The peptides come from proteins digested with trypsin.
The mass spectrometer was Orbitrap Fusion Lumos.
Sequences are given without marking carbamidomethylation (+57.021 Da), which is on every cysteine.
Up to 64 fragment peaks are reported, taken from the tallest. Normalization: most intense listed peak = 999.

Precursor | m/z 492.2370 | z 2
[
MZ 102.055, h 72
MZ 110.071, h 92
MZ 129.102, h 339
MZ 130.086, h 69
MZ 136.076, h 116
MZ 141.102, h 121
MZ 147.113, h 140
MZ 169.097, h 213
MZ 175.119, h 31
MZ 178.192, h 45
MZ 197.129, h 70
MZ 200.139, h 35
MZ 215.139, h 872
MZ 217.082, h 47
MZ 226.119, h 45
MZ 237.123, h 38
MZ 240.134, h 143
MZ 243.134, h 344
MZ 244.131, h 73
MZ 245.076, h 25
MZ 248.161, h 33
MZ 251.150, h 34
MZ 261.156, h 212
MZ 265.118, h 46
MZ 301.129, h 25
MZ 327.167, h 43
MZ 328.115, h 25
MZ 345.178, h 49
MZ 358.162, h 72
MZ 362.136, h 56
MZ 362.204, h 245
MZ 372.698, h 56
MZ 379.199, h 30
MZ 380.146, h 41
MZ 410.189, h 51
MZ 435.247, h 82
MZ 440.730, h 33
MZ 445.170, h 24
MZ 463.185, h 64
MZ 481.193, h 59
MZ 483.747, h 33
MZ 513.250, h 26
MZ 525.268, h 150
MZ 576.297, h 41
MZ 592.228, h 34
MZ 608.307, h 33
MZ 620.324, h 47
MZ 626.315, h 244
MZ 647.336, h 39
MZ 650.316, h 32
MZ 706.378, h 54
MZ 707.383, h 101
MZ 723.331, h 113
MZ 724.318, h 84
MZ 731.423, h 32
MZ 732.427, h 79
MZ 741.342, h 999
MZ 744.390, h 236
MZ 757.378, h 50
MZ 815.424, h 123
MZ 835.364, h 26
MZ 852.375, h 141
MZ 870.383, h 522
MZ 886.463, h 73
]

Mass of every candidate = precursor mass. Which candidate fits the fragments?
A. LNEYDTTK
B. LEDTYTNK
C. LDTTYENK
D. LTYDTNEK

Answer: B

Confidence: firm
Labelled peaks: {"102.06": "E immonium", "129.10": "y1-H2O", "130.09": "y1-NH3", "136.08": "Y immonium", "147.11": "y1", "215.14": "a2", "217.08": "int. DT", "237.12": "int. TY-CO", "243.13": "b2", "244.13": "y2-NH3", "245.08": "int. ED", "261.16": "y2", "265.12": "int. TY", "345.18": "y3-NH3", "358.16": "b3", "362.14": "int. DTY-H2O", "362.20": "y3", "380.15": "int. DTY", "481.19": "int. DTYT", "525.27": "y4", "608.31": "y5-H2O", "626.32": "y5", "724.32": "y6-NH3", "741.34": "y6", "852.38": "y7-H2O", "870.38": "y7"}